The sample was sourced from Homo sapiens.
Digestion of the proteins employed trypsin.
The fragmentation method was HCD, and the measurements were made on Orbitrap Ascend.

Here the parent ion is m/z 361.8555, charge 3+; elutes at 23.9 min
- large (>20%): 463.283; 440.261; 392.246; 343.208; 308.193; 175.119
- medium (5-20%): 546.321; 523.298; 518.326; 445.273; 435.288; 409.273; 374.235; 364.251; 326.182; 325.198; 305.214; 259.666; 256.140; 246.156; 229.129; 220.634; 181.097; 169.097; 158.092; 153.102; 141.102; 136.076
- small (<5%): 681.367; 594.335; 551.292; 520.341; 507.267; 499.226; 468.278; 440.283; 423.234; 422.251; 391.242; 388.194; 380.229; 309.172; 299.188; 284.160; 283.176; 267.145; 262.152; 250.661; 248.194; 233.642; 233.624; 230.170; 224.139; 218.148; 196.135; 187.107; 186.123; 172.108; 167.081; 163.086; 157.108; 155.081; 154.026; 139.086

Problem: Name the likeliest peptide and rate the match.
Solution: [TMTpro]-SAT[Phospho]PPAR
Conf.: secure, 99%

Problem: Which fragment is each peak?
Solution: 141.102 is internal PA-CO, 157.108 is y1-H2O, 158.092 is y1-NH3, 169.097 is internal PA, 172.108 is y3^2+, 175.119 is y1, 220.634 is y4^2+, 229.129 is y2-NH3, 246.156 is y2, 262.152 is y5-H3PO4^2+, 305.214 is whole tag, 325.198 is y3-H2O, 326.182 is y3-NH3, 343.208 is y3, 364.251 is a1, 392.246 is b1, 422.251 is y4-H2O, 423.234 is y4-NH3, 435.288 is a2, 440.261 is y4, 445.273 is b2-H2O, 463.283 is b2, 523.298 is y5-H3PO4, 546.321 is b3-H3PO4, 594.335 is y6-H3PO4